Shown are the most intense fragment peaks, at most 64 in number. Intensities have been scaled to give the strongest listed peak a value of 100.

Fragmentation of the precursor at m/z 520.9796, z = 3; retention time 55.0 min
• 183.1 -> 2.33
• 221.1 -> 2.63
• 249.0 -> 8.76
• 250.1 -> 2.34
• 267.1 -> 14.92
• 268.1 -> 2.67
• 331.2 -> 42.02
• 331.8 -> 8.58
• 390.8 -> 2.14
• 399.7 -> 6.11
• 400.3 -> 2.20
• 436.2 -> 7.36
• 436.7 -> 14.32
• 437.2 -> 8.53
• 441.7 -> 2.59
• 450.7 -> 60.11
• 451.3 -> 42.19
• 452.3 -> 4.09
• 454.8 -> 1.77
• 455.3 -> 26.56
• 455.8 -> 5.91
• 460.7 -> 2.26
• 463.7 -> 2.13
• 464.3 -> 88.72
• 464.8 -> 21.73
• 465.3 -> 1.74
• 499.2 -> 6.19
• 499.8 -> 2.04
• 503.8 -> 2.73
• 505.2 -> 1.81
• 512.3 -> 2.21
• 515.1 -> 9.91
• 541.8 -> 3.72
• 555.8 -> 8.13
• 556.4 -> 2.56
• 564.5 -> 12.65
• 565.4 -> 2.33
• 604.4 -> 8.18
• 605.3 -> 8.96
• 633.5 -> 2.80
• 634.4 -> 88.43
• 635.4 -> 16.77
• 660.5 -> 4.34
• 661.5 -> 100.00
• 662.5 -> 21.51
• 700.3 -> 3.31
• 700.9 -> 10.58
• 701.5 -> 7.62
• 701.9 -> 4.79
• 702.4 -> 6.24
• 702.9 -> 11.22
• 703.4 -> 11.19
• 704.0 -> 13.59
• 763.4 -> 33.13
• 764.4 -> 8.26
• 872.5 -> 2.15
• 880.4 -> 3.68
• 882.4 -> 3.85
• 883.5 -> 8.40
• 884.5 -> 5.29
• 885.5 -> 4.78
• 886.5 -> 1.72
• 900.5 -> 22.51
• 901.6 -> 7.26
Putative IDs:
#1 [+304.2071]-TLDEHPLK[+304.2071] | likely
#2 [+304.2071]-TLDEHPIK[+304.2071] | unlikely
The sequence fits with Ile and with Leu.
Measured neutral mass: 1559.917 Da
Ions assigned, assuming the first: {"y1+": 451.3, "y2+": 564.5, "y3+": 661.5, "y3++": 331.2, "y4++": 399.7, "y4+++": 267.1, "y5++": 464.3, "b3+": 634.4, "b4+": 763.4, "b5+": 900.5, "b5++": 450.7, "b6++": 499.2, "b7++": 555.8, "y5-H2O++": 455.3, "b5-H2O+": 882.4, "precursor-H2O+++": 515.1, "y1+ M+1": 452.3, "y2+ M+1": 565.4, "b3+ M+1": 635.4, "y3+ M+1": 662.5, "b4+ M+1": 764.4, "b5+ M+1": 901.6}

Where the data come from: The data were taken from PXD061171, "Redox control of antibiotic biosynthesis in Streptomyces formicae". Species sampled: Streptomyces formicae. Sample conditions: material: whole-cell biomass; medium: SFM agar; time: 5 days growth. Peptides were generated by digestion with trypsin. Spectra were acquired by CID fragmentation; the instrument was Orbitrap Eclipse. The fragment scans are low resolution (about ±0.5 m/z).